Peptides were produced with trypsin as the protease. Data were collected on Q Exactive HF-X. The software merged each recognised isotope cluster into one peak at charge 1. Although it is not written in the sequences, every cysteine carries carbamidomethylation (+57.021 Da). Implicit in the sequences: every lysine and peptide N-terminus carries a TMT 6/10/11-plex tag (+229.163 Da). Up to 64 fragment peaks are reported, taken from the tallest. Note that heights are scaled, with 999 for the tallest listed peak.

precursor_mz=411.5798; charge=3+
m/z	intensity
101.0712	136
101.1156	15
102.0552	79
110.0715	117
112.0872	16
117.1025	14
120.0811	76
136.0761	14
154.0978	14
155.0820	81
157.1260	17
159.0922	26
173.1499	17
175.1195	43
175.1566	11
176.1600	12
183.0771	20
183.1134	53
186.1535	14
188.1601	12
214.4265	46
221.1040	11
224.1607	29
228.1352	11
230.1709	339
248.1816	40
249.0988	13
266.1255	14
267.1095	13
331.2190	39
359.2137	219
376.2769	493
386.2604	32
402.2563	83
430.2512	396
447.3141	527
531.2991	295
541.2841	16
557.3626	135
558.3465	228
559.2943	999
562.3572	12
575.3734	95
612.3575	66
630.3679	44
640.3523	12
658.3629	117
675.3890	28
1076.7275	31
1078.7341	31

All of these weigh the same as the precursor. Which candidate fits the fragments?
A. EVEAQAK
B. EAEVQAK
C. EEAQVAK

Choose B, EAEVQAK. Ion types: b and y; matched: 6 for A, 8 for B and 5 for C.

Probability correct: 98%
Annotation: 559.2943 = b3; 447.3141 = y2; 376.2769 = y1; 430.2512 = b2; 230.1709 = intact tag; 531.2991 = a3; 558.3465 = y3-NH3; 359.2137 = b1; 101.0712 = immonium Q; 557.3626 = y3-H2O; 658.3629 = b4; 575.3734 = y3; 402.2563 = a2; 102.0552 = immonium E; 630.3679 = a4; 331.2190 = a1; 224.1607 = y2^2; 541.2841 = b3-H2O; 640.3523 = b4-H2O; 228.1352 = int VQ